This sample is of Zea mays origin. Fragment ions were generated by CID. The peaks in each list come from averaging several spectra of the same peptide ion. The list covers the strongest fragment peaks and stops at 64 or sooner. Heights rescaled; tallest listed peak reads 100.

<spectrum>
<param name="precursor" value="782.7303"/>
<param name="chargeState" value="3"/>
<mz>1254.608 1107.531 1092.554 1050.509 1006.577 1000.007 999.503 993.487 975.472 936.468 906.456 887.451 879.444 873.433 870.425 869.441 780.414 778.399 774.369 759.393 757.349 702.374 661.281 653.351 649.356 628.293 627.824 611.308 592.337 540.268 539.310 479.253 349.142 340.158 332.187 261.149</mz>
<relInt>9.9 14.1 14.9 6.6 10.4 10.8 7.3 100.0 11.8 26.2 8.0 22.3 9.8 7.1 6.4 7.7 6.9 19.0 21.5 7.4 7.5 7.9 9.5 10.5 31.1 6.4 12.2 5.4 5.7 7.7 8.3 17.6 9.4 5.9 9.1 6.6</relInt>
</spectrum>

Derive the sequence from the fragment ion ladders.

Neutral mass 2345.169 Da (precursor m/z 782.7303, 3+).

The y-ion series, read from the C-terminus, with a start of 19.018 (water plus a proton):
y2 261.149: +242.131 = possibly E + L/I, or K + N (order not shown)
y3 332.187: +71.038 = A
y4 479.253: +147.066 = F
y5 592.337: +113.084 = L/I
y6 649.356: +57.019 = G
y7 778.399: +129.043 = E
y8 879.444: +101.045 = T
y9 936.468: +57.024 = G
y10 993.487: +57.019 = G
y11 1092.554: +99.067 = V
The gap from the last y ion to the whole peptide (MH+) is 1253.62, which corresponds to a gap (residues unknown)

The b series is read from the N-terminus and starts from a proton (1.007):
b? 349.142: +348.135 = a gap (residues unknown)
b? 661.281: +312.139 = a gap (residues unknown)
b? 774.369: +113.088 = L/I
b? 887.451: +113.082 = L/I
b? 1050.509: +163.058 = Y
b? 1107.531: +57.022 = G
b? 1254.608: +147.077 = F

Putting the steps together: <348.135><312.139>LLYGFVGGTEGLFA<242.131>. This is not a full sequence. I and L are not distinguished.

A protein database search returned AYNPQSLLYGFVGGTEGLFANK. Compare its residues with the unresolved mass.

348.135 Da is AYN, whose residues add up to 348.143.
312.139 Da is PQS, whose residues add up to 312.143.
242.131 Da is NK, whose residues add up to 242.138.
The whole peptide comes to 2345.169 Da, against 2345.169 measured.

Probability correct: 99%
Peak labels: 261.149 y2; 332.187 y3; 340.158 int(NPQ); 349.142 b3; 479.253 y4; 539.310 int(PQSLL); 592.337 y5; 611.308 y12-H2O^2; 649.356 y6; 661.281 b6; 702.374 int(PQSLLY); 757.349 b7-NH3; 774.369 b7; 778.399 y7; 869.441 b8-H2O; 870.425 b8-NH3; 879.444 y8; 887.451 b8; 936.468 y9; 975.472 y10-H2O; 993.487 y10; 999.503 y19^2; 1000.007 y19^2 isotope; 1050.509 b9; 1092.554 y11; 1107.531 b10; 1254.608 b11